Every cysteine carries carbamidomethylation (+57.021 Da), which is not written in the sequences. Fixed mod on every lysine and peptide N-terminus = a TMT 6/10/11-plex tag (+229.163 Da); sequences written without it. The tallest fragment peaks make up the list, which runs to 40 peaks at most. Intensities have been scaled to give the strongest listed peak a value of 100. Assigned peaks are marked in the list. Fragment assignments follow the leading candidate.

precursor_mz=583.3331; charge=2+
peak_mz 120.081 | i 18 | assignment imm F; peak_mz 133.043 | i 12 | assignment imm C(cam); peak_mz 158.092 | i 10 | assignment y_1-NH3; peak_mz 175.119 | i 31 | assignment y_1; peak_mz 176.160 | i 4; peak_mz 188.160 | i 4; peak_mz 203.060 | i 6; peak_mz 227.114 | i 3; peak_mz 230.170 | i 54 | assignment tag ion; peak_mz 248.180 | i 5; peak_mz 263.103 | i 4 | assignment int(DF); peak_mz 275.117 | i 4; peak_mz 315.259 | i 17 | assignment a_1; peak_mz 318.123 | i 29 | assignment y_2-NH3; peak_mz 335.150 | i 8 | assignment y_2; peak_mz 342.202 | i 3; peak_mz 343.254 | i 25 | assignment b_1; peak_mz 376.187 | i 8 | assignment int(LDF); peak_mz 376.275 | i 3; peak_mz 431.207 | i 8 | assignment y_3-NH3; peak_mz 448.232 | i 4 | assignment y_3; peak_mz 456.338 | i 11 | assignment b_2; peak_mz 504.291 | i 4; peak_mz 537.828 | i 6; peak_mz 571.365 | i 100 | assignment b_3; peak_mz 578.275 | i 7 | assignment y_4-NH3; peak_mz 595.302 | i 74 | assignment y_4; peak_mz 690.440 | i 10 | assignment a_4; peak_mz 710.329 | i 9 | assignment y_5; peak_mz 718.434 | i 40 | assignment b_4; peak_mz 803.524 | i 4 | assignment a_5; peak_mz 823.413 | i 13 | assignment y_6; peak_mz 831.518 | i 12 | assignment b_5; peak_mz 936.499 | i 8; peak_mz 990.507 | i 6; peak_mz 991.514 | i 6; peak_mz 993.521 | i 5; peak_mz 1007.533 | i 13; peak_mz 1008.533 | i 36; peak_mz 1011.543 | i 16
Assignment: ILDFICR [fairly high]; or LLDFLCR [very low]
PTMs: only the fixed ones | Matched intensity: 79%

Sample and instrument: organism=Homo sapiens. Recorded for this sample: material: lung tissue; clinical group: never-smoker lung adenocarcinoma without EGFR or ALK alteration; extract: tryptic peptides, high-pH reversed-phase fraction, global proteome; fraction: 2. The digestion used trypsin. Mass spectrometer: Q Exactive. Fragmentation method: HCD.